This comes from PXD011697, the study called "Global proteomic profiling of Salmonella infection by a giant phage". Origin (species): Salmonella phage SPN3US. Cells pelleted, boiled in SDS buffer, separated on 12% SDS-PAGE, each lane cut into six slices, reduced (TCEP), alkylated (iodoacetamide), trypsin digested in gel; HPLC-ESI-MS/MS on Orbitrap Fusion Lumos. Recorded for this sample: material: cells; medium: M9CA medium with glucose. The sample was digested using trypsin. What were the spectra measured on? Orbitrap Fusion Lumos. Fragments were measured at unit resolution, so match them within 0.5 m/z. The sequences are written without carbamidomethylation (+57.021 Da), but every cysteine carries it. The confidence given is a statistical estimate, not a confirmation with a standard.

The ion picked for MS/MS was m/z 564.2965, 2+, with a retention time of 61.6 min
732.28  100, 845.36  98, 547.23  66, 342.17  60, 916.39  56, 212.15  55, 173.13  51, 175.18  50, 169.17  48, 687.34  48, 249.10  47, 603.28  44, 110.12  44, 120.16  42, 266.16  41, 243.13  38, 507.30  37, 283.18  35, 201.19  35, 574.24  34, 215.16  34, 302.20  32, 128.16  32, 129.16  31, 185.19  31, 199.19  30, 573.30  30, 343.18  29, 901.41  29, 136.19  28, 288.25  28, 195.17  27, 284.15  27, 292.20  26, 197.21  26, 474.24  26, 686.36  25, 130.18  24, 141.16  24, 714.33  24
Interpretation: NPAIEEWLR (prob. 0.99)
Chemical formula: C51H78N14O15
Intensity explained: 41%
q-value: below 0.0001
Measured neutral mass: 1126.578 Da
Ion assignments:
175.18 y1
288.25 y2
474.24 y3
603.28 y4
302.20 y4^2+
732.28 y5
845.36 y6
916.39 y7
212.15 b2
283.18 b3
714.33 y5-H2O
195.17 b2-NH3
266.16 b3-NH3
507.30 y8^2+ or b5-H2O